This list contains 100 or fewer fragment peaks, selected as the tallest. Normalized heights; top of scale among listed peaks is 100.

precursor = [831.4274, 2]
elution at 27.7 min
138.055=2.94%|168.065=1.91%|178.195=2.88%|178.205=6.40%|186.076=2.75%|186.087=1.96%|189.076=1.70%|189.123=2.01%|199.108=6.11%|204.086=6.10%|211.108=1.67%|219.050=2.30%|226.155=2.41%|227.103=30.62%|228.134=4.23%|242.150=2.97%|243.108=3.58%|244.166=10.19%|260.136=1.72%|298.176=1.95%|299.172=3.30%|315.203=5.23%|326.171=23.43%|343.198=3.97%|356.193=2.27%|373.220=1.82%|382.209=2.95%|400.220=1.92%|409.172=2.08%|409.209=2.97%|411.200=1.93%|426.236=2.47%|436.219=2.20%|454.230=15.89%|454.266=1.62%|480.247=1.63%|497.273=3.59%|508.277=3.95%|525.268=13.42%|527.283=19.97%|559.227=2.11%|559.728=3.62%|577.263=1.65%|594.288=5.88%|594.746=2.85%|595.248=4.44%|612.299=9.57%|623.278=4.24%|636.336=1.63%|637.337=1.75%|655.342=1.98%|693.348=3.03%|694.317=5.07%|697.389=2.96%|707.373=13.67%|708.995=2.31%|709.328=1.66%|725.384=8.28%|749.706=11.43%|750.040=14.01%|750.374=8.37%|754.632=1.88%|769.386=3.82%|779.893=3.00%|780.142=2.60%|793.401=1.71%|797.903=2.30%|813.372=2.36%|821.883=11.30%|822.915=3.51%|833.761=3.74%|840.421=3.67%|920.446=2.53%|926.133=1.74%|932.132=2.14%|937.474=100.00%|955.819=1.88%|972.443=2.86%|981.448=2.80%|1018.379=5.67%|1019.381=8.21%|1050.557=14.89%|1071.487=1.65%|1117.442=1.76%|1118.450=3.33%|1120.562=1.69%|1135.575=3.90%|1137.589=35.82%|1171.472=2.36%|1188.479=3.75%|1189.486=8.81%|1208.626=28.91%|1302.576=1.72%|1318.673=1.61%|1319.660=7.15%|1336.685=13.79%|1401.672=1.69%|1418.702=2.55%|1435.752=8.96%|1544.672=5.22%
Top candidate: PEVQASLPANQPDAPK
Confidence: 99%
Modifications: none
Mass error: -1.1 ppm
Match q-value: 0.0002
Taxon: Physcomitrium patens
Observed mass: 1660.840 Da
Residues the ladder does not order: P1-E2, P12-D13, P15-K16
Fragment matches: AN internal at 186.087; a_2 at 199.108; y_2-H2O at 226.155; b_2 at 227.103; VQ internal at 228.134; NQ internal at 243.108; y_2 at 244.166; a_3 at 298.176; VQA internal at 299.172; y_3 at 315.203; b_3 at 326.171; QASL internal at 400.220; PANQ internal at 411.200; a_4 at 426.236; b_4-H2O at 436.219; b_4 at 454.230; a_5 at 497.273; b_5 at 525.268; y_5 at 527.283; b_6-H2O at 594.288; b_6 at 612.299; PANQPD internal at 623.278; y_6-H2O at 637.337; y_6 at 655.342; a_7 at 697.389; b_7-H2O at 707.373; b_7 at 725.384; y_7 at 769.386; precursor-NH3++ at 822.915; y_8 at 840.421; y_9-NH3 at 920.446; y_9 at 937.474; y_10 at 1050.557; y_11-NH3 at 1120.562; b_11 at 1135.575; y_11 at 1137.589; y_12 at 1208.626; y_13-H2O at 1318.673; y_13-NH3 at 1319.660; y_13 at 1336.685; b_14-NH3 at 1401.672; b_14 at 1418.702; y_14 at 1435.752

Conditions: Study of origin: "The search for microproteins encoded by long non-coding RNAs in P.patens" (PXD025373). The specimen is from Physcomitrium patens. Experimental condition: material: gametophore; extract: endogenous peptides. The workflow contained no protease digestion step. Acquired on Q Exactive HF with HCD.